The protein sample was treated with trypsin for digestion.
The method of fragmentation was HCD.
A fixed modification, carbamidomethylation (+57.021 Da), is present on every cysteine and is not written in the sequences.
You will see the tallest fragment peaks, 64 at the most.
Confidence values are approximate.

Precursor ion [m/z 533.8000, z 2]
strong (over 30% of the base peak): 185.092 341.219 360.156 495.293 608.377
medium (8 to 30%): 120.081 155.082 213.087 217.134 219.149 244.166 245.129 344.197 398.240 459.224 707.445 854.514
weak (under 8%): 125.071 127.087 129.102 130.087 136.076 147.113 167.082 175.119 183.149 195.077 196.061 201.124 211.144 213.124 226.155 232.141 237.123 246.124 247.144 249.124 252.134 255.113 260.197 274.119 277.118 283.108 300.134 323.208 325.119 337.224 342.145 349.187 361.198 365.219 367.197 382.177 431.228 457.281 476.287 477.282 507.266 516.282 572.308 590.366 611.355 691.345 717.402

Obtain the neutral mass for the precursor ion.
1065.585 Da, where the mass equals 2 times (m/z − 1.00728).

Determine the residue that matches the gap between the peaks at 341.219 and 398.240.
The residue matching the gap of 57.021 is glycine (G), residue mass 57.021.

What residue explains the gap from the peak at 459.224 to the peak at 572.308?
It works out to 113.084, which fits leucine or isoleucine (L/I) (residue mass 113.084).

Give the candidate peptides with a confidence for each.
N(+0.98)PFVLPGPPK [near certain, 99%]

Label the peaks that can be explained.
- imm. F, 120.081
- PG-CO internal, 127.087
- y1-H2O, 129.102
- y1-NH3, 130.087
- y1, 147.113
- PG internal, 155.082
- LP-CO internal, 183.149
- a2, 185.092
- b2-H2O, 195.077
- b2-NH3, 196.061
- LP internal, 211.144
- b2, 213.087
- PF-CO internal, 217.134
- FV-CO internal, 219.149
- y2-H2O, 226.155
- y2, 244.166
- PF internal, 245.129
- FV internal, 247.144
- PGP internal, 252.134
- y3-H2O, 323.208
- y3, 341.219
- b3-H2O, 342.145
- PFV internal, 344.197
- PGPP internal, 349.187
- b3, 360.156
- LPGP internal, 365.219
- y4, 398.240
- a4, 431.228
- PFVL internal, 457.281
- b4, 459.224
- y9++, 476.287
- y5, 495.293
- b5, 572.308
- y6, 608.377
- PFVLPG internal, 611.355
- y7, 707.445
- y8, 854.514

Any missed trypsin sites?
No missed cleavages.